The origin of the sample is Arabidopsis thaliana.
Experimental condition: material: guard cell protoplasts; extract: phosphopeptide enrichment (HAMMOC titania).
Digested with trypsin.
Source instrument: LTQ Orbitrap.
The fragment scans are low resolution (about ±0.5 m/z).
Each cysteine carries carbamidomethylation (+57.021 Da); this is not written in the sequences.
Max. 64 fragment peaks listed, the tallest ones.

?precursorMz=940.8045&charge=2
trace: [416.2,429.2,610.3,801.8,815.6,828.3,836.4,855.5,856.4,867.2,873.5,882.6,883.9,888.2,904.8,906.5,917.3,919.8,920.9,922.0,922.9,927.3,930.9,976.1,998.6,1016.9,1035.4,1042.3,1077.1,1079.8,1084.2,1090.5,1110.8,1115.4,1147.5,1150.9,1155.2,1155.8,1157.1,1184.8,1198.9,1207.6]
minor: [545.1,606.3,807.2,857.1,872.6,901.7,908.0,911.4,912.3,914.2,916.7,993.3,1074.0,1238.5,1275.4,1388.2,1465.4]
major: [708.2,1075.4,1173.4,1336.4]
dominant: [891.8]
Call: TFDELS[+79.9663]DGEVYEDS[+79.9663]D 0.95
Mods: phosphorylation on S6 and phosphorylation on S14
Elemental formula: C72H103N15O40P2
Theoretical neutral mass: 1879.5962 Da
Matched intensity: 59%
Cleavages seen: 6 of 14
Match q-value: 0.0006
Precursor neutral mass: 1879.594 Da
Order not shown by the fragments: T1-L5, S6-D7, G8-E9, D13-D15
Peak labels: 416.2 y3; 545.1 y4; 606.3 b5; 610.3 y5-H3PO4; 708.2 y5; 807.2 y6; 888.2 b7; 891.8 parent-H3PO4²⁺; 917.3 a8; 927.3 b8-H2O; 993.3 y8; 1075.4 b10-H3PO4; 1173.4 b10; 1238.5 b11-H3PO4; 1275.4 y10; 1336.4 b11; 1465.4 b12